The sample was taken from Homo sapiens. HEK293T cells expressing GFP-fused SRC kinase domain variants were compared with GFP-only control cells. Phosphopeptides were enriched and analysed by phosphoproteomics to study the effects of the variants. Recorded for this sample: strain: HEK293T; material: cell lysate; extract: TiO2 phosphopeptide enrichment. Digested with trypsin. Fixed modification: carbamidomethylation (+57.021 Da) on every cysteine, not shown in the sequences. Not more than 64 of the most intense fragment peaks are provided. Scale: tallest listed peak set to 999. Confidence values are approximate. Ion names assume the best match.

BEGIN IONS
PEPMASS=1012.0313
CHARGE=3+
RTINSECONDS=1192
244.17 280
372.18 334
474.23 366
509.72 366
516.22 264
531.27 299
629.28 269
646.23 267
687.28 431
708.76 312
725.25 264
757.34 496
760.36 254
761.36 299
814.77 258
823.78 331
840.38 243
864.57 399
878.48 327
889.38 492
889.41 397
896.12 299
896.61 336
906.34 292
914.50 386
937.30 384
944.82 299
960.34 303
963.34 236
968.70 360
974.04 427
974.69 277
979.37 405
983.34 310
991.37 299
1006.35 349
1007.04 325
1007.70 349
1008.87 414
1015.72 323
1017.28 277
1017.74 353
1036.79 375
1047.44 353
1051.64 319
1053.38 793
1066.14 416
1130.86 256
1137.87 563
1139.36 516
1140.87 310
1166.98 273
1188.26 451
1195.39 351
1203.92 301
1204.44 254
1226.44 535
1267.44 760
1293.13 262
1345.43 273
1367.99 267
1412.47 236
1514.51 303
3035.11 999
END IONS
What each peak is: 531.27: y5 | 889.38: y8 | 509.72: y9++ | 991.37: y17++ | 1139.36: y19++ | 1267.44: y21++ | 372.18: b3 | 629.28: b5 | 757.34: b6 | 1053.38: b8 | 1514.51: b12 | 687.28: y12-H2O++ | 1130.86: y19-NH3++ | 840.38: b7-H3PO4 | 979.37: prec-H3PO4+++ | 1006.35: prec-NH3+++
Rank 1: EELEQQT[Phospho]DGDCEEDEEEENDGETPK
Conf.: 65%
Close rivals: EELEQQTDGDCEEDEEEENDGET[Phospho]PK, probability 20%
Protein match: Translocation protein SEC62 (SEC62, Q99442)